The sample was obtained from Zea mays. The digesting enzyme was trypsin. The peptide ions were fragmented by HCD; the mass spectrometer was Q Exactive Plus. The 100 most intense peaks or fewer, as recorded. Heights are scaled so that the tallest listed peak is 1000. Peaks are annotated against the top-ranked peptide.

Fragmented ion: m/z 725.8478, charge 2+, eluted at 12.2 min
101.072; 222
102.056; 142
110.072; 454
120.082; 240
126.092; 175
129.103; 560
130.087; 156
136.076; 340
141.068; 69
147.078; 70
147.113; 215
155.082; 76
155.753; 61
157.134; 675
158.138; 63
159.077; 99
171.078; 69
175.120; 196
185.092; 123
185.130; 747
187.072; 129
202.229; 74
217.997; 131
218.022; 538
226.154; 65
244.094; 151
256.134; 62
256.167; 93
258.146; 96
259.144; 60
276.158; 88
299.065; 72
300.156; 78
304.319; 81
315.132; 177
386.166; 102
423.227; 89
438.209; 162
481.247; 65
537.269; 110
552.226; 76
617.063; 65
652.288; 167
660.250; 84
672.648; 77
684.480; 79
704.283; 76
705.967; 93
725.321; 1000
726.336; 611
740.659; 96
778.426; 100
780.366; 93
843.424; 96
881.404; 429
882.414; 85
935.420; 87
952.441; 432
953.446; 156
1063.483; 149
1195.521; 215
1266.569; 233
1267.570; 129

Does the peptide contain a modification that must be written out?
No.

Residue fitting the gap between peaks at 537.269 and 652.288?
Gap 115.019: aspartate (D), residue mass 115.027.

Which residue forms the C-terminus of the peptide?
Lysine, K.

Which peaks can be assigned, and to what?
147.113 y1, 276.158 y2, 423.227 y3, 537.269 y4, 652.288 y5, 780.366 y6, 881.404 y7, 952.441 y8, 1195.521 y10, 1266.569 y11, 185.130 b2, 256.167 b3, 129.103 y1-H2O, 130.087 y1-NH3, 258.146 y2-H2O, 935.420 y8-NH3, 1063.483 y9-NH3, 481.247 b5-H2O, 157.134 a2, 159.077 internal AD-CO, 187.072 internal AD, 244.094 internal DQ, 300.156 internal LAD, 315.132 internal ADQ, 386.166 internal ADQA, 101.072 imm Q, 102.056 imm E, 120.082 imm F, 158.138 a2 isotope, 882.414 y7 isotope, 953.446 y8 isotope, 1267.570 y11 isotope

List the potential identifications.
ALADQATQDNFEK - 0.99

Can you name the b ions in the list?
b2 and b3.

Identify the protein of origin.
NADP-dependent malic enzyme, chloroplastic (MOD1, P16243), residues 567 to 579; number of other genes with the same peptide: 4.